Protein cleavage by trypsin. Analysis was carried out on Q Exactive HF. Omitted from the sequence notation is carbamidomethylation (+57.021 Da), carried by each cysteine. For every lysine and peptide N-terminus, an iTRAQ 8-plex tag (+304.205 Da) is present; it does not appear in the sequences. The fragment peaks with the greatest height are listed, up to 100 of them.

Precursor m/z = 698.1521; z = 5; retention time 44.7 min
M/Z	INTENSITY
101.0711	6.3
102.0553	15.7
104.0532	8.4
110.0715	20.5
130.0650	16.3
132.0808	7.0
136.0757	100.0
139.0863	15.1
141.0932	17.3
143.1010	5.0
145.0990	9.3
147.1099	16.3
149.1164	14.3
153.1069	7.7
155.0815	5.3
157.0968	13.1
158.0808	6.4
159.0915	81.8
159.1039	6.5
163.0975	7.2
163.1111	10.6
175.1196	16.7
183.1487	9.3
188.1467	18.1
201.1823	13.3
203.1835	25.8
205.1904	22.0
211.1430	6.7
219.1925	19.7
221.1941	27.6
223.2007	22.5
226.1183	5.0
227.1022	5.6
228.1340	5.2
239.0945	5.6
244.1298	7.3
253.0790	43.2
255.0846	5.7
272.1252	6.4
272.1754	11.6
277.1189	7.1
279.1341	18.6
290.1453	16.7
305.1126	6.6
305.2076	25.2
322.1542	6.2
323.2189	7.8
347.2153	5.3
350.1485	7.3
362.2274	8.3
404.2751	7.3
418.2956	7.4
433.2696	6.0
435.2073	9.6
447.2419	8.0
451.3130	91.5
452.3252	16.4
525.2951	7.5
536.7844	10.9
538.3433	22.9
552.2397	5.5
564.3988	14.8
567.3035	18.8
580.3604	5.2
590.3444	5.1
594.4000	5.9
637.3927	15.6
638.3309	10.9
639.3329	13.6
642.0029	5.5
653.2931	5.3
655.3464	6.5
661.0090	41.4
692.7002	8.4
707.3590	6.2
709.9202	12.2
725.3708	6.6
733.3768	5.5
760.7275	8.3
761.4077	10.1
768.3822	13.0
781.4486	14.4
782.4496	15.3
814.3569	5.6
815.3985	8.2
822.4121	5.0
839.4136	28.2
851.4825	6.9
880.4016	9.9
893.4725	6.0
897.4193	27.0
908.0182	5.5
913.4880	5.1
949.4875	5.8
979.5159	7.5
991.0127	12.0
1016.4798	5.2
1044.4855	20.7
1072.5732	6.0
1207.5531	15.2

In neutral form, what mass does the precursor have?
Neutral mass = 5 × (m/z − 1.00728) = 3485.724 Da.

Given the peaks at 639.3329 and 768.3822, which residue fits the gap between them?
The match is glutamate (E): gap 129.0493, residue mass 129.0426.

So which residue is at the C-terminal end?
K, lysine.

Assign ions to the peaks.
451.3130 → y1+ +K
637.3927 → y2+ +W
642.0029 → y11+++
991.0127 → y12++ +G
661.0090 → y12+++
760.7275 → y14+++ +WL
362.2274 → b1+ +G
525.2951 → b2+ +Y
639.3329 → b3+ +N
768.3822 → b4+ +E
897.4193 → b5+ +E
1044.4855 → b6+ +F
1207.5531 → b7+ +Y
880.4016 → b5-NH3+
228.1340 → internal-LGG
102.0553 → imm E
110.0715 → imm H
136.0757 → imm Y
159.0915 → imm W

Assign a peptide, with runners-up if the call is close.
1. GYNEEFYWLGGTDEEKEGHWK (confident, 99%)